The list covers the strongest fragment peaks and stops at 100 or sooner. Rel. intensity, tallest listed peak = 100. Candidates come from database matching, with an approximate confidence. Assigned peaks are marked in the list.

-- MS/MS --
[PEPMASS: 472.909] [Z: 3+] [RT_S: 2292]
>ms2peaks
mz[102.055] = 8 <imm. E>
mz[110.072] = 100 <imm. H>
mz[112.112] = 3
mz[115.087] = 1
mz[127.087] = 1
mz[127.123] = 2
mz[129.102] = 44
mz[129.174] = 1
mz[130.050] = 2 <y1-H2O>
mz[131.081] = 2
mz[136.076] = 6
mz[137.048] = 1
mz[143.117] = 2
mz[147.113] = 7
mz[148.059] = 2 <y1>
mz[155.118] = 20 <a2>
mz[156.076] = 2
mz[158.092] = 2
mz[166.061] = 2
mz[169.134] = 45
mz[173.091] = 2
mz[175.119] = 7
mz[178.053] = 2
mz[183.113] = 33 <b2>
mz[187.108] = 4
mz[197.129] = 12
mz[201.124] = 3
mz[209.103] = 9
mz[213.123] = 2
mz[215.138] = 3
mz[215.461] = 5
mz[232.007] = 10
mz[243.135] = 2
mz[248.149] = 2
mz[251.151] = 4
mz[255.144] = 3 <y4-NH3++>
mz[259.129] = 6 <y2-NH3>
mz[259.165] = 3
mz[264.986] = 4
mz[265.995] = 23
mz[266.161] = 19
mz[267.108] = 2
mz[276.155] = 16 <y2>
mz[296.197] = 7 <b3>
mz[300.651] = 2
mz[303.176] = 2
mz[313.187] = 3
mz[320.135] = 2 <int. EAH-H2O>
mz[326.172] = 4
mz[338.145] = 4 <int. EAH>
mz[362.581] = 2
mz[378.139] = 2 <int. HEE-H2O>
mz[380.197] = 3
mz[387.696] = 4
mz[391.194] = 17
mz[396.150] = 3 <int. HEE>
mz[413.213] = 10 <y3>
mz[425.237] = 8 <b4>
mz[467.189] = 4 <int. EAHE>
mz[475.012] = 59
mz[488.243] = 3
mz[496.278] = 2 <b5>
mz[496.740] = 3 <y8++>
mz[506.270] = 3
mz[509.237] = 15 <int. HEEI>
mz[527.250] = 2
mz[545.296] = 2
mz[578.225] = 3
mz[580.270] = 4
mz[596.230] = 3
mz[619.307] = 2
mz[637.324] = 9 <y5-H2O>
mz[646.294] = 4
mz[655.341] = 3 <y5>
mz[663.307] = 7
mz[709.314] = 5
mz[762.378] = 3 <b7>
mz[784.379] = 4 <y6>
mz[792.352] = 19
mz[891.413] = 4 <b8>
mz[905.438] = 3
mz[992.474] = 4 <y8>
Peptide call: (+26)-VGLEAHEEIHKE (0.85); else anything else (0.15)
Explained intensity: 41%; Observed mass: 1415.705 Da; Stretches of unproven order: V1-G2

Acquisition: The digestion used trypsin. Measurements were performed with Q Exactive HF as the instrument.